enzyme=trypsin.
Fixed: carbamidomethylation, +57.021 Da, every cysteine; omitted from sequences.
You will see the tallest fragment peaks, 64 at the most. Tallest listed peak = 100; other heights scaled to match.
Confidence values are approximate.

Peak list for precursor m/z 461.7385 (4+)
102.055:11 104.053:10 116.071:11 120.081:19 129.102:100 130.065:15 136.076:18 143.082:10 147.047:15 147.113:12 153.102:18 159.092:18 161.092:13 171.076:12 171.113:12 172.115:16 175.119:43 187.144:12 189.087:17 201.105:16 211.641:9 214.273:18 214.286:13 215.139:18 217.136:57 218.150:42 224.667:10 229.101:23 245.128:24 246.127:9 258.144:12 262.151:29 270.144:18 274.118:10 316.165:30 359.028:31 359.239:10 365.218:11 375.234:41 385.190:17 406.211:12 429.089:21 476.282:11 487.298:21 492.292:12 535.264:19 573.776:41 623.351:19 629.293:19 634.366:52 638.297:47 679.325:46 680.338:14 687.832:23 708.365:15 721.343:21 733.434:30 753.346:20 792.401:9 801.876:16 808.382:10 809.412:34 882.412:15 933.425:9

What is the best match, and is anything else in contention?
LKPMVEGRPDWCISR [firm]

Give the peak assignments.
ion	m/z
Imm-E	102.055
Imm-M	104.053
Imm-W	159.092
y1	175.119
y2	262.151
y3	375.234
y4	535.264
y9++	573.776
y10-H2O++	629.293
y10++	638.297
y11-NH3++	679.325
y11++	687.832
y5	721.343
y12++	753.346
y13++	801.876
y7	933.425

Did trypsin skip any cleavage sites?
Count: 0.

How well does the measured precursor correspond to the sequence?
Error in ppm: +0.9 (calculated m/z 461.7381).

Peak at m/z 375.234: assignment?
Peak at m/z 375.234, assigned y3: the last 3 residues (ISR), charge 1+.